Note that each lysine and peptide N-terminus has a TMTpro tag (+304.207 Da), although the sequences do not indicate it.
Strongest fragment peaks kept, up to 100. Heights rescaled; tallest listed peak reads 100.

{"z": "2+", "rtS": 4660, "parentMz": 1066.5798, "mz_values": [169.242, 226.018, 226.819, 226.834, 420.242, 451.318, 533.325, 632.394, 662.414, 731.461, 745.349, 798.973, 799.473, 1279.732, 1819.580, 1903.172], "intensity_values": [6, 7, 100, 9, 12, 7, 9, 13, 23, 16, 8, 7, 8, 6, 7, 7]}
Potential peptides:
1. DIVVFYAEGGDPNK (90%)
Modified residues: only the fixed ones
Calculated mass: 2131.1447 Da
Explained intensity: 33%
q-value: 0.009
Observed mass: 2131.145 Da
Peak annotations:
  420.242 b1
  451.318 y1
  533.325 b2
  632.394 b3
  662.414 y3
  731.461 b4

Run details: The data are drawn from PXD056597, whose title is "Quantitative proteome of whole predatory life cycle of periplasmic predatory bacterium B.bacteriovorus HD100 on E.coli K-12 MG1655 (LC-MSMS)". Source species: Bdellovibrio bacteriovorus HD100. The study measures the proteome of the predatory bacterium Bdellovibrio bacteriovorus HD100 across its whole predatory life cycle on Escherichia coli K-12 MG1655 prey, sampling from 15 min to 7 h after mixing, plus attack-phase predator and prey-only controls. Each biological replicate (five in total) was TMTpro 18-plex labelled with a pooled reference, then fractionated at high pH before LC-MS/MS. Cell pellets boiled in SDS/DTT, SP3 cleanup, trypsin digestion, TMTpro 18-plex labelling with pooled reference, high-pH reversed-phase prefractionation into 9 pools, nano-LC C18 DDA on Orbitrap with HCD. Sample conditions: strain: HD100 and K-12 MG1655; material: cell pellet; genotype: wild type; medium: Ca/HEPES buffer. Digested with trypsin. The experiment used Orbitrap Fusion Lumos as its mass spectrometer.